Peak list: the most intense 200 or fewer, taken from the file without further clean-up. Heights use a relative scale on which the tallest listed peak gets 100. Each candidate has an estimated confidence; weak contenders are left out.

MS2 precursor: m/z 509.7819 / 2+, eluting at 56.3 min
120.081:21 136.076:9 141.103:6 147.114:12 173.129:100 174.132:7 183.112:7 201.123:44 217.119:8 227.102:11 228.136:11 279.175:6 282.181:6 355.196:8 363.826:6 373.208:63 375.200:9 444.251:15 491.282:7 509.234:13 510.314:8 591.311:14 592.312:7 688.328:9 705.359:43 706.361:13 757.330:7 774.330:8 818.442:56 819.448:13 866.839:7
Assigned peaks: 147.11: y1 +K; 373.21: y3 +PE; 444.25: y4 +A; 591.31: y5 +F; 705.36: y6 +N; 818.44: y7 +L; 201.12: b2 +SL; 355.20: y3-H2O; 688.33: y6-NH3; 183.11: b2-H2O; 173.13: a2; 227.10: internal PE; 228.14: internal LN; 120.08: immonium F; 174.13: a2 iso1; 592.31: y5 iso1; 706.36: y6 iso1; 819.45: y7 iso1
Peptide matches:
1. SLLNFAPEK [99%]
PTMs: none; Monoisotopic mass: 1017.5495 Da; Mass error: -0.2 ppm; Matched intensity: 82%; Organism: Aspergillus oryzae; Stretches of unproven order: S1-L2, P7-E8

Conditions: Species listed for the study: Lathyrus oleraceus and Aspergillus oryzae RIB40. Experimental condition: material: aqueous extract of colonized pea; time: 7 days; medium: whole yellow pea (solid-state fermentation). Proteolysis: trypsin. The spectra were recorded on Orbitrap Exploris 480.